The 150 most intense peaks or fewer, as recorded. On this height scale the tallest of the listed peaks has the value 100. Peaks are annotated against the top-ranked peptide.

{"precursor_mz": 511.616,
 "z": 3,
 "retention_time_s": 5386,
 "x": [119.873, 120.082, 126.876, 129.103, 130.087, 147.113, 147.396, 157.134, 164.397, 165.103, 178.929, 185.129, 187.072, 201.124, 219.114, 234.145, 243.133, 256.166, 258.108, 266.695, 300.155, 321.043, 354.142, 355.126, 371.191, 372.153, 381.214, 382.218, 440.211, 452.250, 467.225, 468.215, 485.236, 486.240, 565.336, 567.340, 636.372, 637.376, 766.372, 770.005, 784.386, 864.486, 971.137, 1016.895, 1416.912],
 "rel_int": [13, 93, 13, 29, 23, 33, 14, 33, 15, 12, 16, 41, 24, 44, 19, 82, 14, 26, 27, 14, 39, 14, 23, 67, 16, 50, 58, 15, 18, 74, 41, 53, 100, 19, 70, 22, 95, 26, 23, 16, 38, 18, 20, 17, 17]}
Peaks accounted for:
120.082: immonium F
129.103: y1-H2O
130.087: y1-NH3
147.113: y1
157.134: int. IA-CO
185.129: int. IA
187.072: int. AD
219.114: int. AF
234.145: y2
256.166: int. ALA
258.108: b2
300.155: int. IAD
354.142: b3-H2O
355.126: b3-NH3
371.191: int. ADLA
372.153: b3
381.214: y3
382.218: y3 M+1
452.250: y4
467.225: b4-H2O
468.215: b4-NH3
485.236: b4
486.240: b4 M+1
565.336: y5
636.372: y6
637.376: y6 M+1
766.372: b7-H2O
784.386: b7
864.486: y8
Sequence: QENLIADLALAFSK [99%]
PTMs: none
Share of listed intensity explained: 82%
Bonds covered: 11 of 13
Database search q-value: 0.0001
Residues the ladder does not order: Q1-E2, I5-A6

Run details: Digest: trypsin. Fragmentation | HCD.